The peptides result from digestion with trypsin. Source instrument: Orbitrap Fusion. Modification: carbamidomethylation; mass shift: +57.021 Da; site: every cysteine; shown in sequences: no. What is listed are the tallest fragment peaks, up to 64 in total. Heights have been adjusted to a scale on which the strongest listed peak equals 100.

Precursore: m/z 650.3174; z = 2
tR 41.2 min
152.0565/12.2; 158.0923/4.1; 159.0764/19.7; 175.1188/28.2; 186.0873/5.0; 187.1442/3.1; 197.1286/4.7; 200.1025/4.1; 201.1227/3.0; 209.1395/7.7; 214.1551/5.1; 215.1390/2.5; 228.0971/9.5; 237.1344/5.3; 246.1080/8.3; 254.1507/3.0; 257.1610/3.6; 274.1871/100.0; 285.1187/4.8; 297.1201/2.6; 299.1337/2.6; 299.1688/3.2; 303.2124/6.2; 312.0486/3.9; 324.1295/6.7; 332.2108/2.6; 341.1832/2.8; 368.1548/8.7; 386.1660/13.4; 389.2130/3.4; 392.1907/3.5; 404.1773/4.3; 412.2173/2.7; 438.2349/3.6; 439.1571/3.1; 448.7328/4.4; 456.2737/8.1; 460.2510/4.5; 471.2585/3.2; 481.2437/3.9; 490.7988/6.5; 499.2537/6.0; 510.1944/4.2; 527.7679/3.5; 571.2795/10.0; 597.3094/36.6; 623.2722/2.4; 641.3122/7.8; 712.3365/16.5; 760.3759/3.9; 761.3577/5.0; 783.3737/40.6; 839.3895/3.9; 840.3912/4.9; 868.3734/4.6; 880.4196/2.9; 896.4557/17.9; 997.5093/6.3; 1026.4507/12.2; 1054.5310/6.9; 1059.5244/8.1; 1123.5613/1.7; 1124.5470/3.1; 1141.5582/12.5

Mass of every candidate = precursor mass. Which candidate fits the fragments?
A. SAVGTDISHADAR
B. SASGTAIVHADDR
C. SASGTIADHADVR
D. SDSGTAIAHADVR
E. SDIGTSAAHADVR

Candidate C: SASGTIADHADVR. Matching b and y ions: 4 for A, 13 for B, 21 for C, 7 for D and 7 for E.

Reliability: 99%
Assignments: 274.1871: y2; 783.3737: y7; 597.3094: y5; 175.1188: y1; 159.0764: b2; 896.4557: y8; 712.3365: y6; 386.1660: b5-H2O; 1141.5582: y11; 1026.4507: b11; 571.2795: y11^2; 228.0971: b3-H2O; 246.1080: b3; 641.3122: parent-H2O^2; 1054.5310: y10; 324.1295: int. ADH; 997.5093: y9; 499.2537: y9^2; 840.3912: b9; 285.1187: b4-H2O; 197.1286: int. TI-H2O; 460.2510: y4; 448.7328: y8^2; 404.1773: b5; 158.0923: y1-NH3; 257.1610: y2-NH3; 392.1907: y7^2; 527.7679: y10^2; 389.2130: y3; 187.1442: int. TI-CO; 439.1571: int. DHAD; 215.1390: int. TI